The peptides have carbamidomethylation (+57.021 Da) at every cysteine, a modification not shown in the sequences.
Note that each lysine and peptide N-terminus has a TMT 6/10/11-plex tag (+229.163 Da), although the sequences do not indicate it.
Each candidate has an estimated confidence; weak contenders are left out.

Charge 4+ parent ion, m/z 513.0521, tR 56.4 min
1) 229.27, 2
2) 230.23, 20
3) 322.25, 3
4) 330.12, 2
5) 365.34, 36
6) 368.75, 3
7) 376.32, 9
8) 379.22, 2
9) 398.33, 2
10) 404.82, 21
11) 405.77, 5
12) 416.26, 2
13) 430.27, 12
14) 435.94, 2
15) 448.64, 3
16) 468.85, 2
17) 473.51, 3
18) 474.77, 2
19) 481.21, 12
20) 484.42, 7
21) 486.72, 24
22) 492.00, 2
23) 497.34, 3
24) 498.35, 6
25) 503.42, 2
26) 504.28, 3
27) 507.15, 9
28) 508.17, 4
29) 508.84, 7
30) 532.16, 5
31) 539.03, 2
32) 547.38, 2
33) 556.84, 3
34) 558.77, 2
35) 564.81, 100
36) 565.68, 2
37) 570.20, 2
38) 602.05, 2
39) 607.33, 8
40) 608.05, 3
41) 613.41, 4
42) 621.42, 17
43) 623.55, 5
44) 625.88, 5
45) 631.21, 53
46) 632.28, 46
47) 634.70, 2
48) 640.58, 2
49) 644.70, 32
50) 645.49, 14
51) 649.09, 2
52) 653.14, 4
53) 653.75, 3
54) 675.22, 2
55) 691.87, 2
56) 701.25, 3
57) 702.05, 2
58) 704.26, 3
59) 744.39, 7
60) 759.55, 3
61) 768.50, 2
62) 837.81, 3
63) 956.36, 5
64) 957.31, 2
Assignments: 365.34: y6+++; 376.32: y1; 404.82: y4++; 547.38: y6++; 556.84: b8++; 564.81: y12+++; 621.42: b9++; 631.21: b4; 744.39: b5; 956.36: b7; 957.31: b7 M+1
Proposed sequence: QSSVIPDREYLRK (99%)
Calculated monoisotopic mass: 2048.1784 Da
Precursor error: +0.4 ppm
Explained intensity: 45%
Organism: Mus musculus
Stretches of unproven order: S2-V4, P6-D7, Y10-R12

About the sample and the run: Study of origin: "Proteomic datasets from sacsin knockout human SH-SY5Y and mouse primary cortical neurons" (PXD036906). The material is from Mus musculus. The study asks how loss of sacsin, the protein mutated in the inherited cerebellar ataxia ARSACS, causes cellular deficits. Sacsin knockout and wild type human SH-SY5Y cells and mouse primary cortical neurons were profiled by proteome, phosphoproteome, kinome and surfaceome analyses. The single run here is a TMT-multiplexed primary neuron proteome search result that combines both genotypes. Proteins were digested with trypsin. Fragmentation method: CID. The fragment scans are low resolution (about ±0.5 m/z).